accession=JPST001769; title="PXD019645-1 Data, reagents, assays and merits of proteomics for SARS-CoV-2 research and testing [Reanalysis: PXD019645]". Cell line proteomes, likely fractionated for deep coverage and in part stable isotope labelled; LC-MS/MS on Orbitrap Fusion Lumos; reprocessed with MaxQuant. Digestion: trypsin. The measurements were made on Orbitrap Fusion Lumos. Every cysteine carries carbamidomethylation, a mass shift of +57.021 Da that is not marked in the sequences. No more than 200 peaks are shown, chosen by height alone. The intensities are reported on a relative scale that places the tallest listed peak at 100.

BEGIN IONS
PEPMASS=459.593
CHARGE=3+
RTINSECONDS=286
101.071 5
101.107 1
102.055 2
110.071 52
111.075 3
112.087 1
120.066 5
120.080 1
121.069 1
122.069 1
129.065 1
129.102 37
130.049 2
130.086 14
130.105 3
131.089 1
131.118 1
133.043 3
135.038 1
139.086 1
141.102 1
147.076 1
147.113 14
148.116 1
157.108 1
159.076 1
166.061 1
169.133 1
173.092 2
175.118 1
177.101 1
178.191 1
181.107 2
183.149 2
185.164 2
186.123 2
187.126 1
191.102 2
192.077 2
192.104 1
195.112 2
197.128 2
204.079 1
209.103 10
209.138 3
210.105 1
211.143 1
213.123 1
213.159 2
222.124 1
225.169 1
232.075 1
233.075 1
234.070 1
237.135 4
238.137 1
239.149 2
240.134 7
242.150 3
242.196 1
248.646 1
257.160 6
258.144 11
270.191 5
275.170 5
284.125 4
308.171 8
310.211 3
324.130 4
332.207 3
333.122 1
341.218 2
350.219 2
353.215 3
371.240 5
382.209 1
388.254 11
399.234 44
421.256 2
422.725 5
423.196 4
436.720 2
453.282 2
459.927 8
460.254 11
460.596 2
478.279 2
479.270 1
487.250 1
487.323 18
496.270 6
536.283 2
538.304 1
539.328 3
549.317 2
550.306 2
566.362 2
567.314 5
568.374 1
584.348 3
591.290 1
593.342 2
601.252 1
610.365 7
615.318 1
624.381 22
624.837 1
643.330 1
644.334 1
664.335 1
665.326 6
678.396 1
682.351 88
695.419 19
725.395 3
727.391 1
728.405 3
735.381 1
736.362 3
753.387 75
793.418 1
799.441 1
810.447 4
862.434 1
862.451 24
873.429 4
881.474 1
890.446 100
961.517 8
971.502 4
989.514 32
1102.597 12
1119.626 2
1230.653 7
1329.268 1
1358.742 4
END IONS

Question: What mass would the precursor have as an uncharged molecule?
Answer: Computed: 1375.757 Da. Method: (m/z − 1.00728) × 3.

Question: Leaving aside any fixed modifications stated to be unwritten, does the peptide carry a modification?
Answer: No modification to report.

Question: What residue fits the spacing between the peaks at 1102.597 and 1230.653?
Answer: Observed 128.056, residue mass 128.059, matched to glutamine (Q).

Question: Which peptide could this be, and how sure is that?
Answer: RIEPADAHVLQK
Confidence in the match: very strong
Also possible: none

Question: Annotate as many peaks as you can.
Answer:
101.071 immonium Q
101.107 immonium K
102.055 immonium E
110.071 immonium H
111.075 immonium H isotope
112.087 immonium R-NH3
129.102 y1-H2O
130.086 y1-NH3
130.105 y1-H2O isotope
131.089 y1-NH3 isotope
147.113 y1
148.116 y1 isotope
181.107 internal AH-CO
185.164 internal VL-CO
209.103 internal AH
209.138 internal HV-CO
210.105 internal AH isotope
213.159 internal VL
237.135 internal HV
238.137 internal HV isotope
240.134 b4-NH3++
242.150 internal LQ
242.196 a2
248.646 b4++
257.160 y2-H2O
258.144 y2-NH3
270.191 b2
275.170 y2
284.125 internal PAD
308.171 internal AHV
324.130 internal DAH
341.218 internal VLQ
350.219 internal HVL
371.240 a3
382.209 b3-NH3
388.254 y3
399.234 b3
421.256 internal AHVL
423.196 internal DAHV
436.720 b8-H2O++
478.279 b4-H2O
487.323 y4
549.317 b5-H2O
591.290 internal PADAHV
624.381 y5
664.335 b6-H2O
665.326 b6-NH3
678.396 y6-NH3
682.351 b6
695.419 y6
725.395 a7
735.381 b7-H2O
736.362 b7-NH3
753.387 b7
793.418 y7-NH3
810.447 y7
862.451 a8
881.474 y8
890.446 b8
961.517 y9-NH3
971.502 b9-H2O
989.514 b9
1102.597 b10
1230.653 b11

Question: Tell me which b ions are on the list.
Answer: b2, b3, b4, b6, b7, b8, b9, b10 and b11.

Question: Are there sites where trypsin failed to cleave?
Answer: The sequence shows 1: after R1.

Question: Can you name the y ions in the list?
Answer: y1, y2, y3, y4, y5, y6, y7 and y8.

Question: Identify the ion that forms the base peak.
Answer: You are looking at b8 at m/z 890.446, which corresponds to the first 8 residues (RIEPADAH), charge 1+.